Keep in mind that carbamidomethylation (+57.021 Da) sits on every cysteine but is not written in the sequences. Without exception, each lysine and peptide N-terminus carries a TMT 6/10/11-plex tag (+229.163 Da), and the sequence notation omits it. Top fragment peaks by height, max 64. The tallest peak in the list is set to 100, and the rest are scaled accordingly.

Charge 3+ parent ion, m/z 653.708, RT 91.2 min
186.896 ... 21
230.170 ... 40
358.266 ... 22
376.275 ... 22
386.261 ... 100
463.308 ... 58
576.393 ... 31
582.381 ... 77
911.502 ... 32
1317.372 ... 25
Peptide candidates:
#1 GVPVVDDPLFDISK (fairly high)
Mods: only the fixed ones
Molecular formula: C85[13C]8H149N17[15N]2O26
Calculated monoisotopic mass: 1958.1130 Da
Explained intensity: 89%
Bond coverage: 6 of 13
From protein: Si:ch211-121a2.2 protein (si:ch211-121a2.2, A7MBU0)
Measured neutral mass: 1958.102 Da
Cleavage: one end was not made by the enzyme
Residues the ladder does not order: G1-V2, P3-V4, V5-D7, P8-D11
Marked peaks: 230.170 = intact tag | 358.266 = a2 | 376.275 = y1 | 386.261 = b2 | 463.308 = y2 | 576.393 = y3 | 582.381 = b4 | 911.502 = b7

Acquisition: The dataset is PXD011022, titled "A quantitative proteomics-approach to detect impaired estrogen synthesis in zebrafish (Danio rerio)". Taxonomy: Danio rerio. Experimental condition: material: testis; time: 21 days exposure. enzyme=trypsin. MS used: Q Exactive.